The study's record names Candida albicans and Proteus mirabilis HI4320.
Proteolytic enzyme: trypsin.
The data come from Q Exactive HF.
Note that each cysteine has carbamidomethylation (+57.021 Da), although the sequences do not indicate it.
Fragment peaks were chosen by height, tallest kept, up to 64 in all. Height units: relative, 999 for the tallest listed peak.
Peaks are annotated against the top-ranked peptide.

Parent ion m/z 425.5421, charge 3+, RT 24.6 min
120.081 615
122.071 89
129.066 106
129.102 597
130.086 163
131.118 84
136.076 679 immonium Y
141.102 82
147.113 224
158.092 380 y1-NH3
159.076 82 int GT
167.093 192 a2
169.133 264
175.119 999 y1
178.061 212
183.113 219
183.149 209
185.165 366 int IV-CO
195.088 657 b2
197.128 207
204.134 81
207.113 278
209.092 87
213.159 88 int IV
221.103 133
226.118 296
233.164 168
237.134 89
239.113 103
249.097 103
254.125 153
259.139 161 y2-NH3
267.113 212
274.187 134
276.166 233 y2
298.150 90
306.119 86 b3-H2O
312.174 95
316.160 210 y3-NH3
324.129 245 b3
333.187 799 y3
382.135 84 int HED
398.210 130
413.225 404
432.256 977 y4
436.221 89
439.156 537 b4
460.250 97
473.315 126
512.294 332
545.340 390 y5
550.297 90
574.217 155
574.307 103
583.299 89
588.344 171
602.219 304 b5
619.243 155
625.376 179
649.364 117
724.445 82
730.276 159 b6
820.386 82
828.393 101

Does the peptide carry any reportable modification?
Nope.

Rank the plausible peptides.
GHEDYQIVGTR
Estimated confidence: 0.99